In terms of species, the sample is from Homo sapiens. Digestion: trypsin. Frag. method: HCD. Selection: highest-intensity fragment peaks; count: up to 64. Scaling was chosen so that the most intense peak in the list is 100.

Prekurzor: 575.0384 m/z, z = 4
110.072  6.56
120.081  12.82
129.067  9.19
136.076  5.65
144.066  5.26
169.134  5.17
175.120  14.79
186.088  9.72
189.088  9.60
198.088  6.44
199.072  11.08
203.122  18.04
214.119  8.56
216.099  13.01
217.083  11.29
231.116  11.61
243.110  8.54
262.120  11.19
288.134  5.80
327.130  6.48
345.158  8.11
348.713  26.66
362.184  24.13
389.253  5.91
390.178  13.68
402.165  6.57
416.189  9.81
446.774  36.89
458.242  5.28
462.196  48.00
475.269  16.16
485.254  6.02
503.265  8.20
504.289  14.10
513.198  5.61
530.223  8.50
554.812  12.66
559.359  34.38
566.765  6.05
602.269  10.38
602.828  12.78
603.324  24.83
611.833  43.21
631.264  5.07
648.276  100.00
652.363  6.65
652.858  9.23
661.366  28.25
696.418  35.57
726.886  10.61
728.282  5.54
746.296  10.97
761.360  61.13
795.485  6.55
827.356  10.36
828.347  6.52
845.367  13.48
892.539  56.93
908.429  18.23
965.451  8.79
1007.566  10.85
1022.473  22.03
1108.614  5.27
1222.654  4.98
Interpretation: DTQGQTDVMVNTDPVHGLLTR
Est. probability: 99%
Calculated mass: 2296.1118 Da; Error: +5.5 ppm; Intensity explained: 58%; Bond coverage: 15 of 20; Protein: KN motif and ankyrin repeat domain-containing protein 4 (KANK4, Q5T7N3); Protein's organism: Homo sapiens
Peak assignments:
110.072 imm. H
175.120 y1
186.088 int(QG)
189.088 a2
198.088 int(NT-H2O)
199.072 b2-H2O
203.122 int(VM-CO)
214.119 int(VN)
216.099 int(NT)
217.083 b2
231.116 int(VM)
327.130 b3-H2O
345.158 int(MVN)
348.713 y6^2+
389.253 y3
402.165 b4
446.774 y8^2+
504.289 y9^2+
513.198 b5-NH3
530.223 b5
554.812 y10^2+
559.359 y5
602.828 y11-H2O^2+
603.324 y11-NH3^2+
611.833 y11^2+
652.363 y12-H2O^2+
652.858 y12-NH3^2+
661.366 y12^2+
696.418 y6
726.886 y13^2+
728.282 b7-H2O
746.296 b7
795.485 y7
827.356 b8-H2O
828.347 b8-NH3
845.367 b8
892.539 y8
1007.566 y9
1108.614 y10
1222.654 y11